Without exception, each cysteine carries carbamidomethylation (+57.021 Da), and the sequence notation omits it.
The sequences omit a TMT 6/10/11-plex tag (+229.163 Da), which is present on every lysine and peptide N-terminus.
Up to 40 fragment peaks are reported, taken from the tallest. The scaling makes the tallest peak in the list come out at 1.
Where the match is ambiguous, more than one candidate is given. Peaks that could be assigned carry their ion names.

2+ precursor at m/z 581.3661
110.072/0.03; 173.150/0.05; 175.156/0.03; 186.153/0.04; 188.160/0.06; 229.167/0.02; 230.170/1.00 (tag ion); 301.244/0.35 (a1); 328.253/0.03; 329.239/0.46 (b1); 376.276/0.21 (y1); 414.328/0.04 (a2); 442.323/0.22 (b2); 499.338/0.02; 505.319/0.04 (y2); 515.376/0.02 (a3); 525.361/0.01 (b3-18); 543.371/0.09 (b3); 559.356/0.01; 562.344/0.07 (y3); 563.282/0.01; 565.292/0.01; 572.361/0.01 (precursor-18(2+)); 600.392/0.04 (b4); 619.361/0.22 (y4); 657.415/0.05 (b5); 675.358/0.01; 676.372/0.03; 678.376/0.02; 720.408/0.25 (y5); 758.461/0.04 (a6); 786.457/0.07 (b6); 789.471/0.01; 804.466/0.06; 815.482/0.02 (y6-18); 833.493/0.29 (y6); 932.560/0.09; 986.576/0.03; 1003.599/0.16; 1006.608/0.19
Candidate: VLTGGEK (0.99)
Intensity explained: 79%
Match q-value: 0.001

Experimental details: The sample was sourced from Homo sapiens. Kinobeads competition pull-down with PARP inhibitors (olaparib, talazoparib, niraparib) in a lysate mix of human cell lines and placenta, in a 9-point dose-response with TMT quantification. The aim is to find kinase off-targets of each inhibitor. Recorded for this sample: material: lysate mix of HEK293, K-562, HepG2 cells and placenta; method: kinobeads pull-down, TMT labelled. The peptides come from proteins digested with trypsin.